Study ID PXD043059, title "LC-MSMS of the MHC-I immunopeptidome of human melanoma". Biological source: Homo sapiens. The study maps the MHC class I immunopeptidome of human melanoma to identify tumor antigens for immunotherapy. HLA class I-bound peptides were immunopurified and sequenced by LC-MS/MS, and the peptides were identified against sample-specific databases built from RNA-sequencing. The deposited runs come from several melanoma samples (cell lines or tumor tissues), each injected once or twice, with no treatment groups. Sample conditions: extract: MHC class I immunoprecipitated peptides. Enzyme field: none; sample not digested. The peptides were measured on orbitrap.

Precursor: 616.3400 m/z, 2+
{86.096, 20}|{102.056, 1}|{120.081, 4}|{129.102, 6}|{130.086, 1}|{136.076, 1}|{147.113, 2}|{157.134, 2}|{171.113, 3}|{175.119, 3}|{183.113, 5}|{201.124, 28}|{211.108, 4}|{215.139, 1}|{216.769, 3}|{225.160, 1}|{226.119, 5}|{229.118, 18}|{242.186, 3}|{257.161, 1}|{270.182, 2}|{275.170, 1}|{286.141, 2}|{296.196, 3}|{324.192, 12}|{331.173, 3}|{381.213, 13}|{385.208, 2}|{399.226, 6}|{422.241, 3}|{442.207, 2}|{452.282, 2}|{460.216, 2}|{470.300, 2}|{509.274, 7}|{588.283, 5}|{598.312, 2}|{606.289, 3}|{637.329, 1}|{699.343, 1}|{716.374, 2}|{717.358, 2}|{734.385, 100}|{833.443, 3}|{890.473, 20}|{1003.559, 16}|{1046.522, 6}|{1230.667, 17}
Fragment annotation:
y_1 +K	147.11
y_2 +Q	275.17
y_3 +F	422.24
y_4 +S	509.27
y_5 +Q	637.33
y_6 +P	734.39
y_7 +V	833.44
y_8 +G	890.47
y_9 +I	1003.56
b_2 +EV	229.12
b_4 +IG	399.23
y_1-H2O	129.10
y_1-NH3	130.09
y_2-H2O	257.16
y_6-H2O	716.37
y_6-NH3	717.36
b_2-H2O	211.11
b_3-H2O	324.19
b_4-H2O	381.21
a_1	102.06
a_2	201.12
internal-IG	171.11
internal-PQ	226.12
internal-VIG	270.18
internal-PQSFQ	588.28
immonium L/I	86.10
immonium F	120.08
Proposed peptide: EVIGVPQSFQK (confident)
Modified residues: none; Theoretical neutral mass: 1230.6608 Da; Precursor mass error: +3.7 ppm; Bond coverage: 9 of 10; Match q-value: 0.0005; Source protein: BAG family molecular chaperone regulator 1 (BAG1, Q99933); Residues: 179-189; Measured neutral mass: 1230.665 Da; Order not shown by the fragments: E1-V2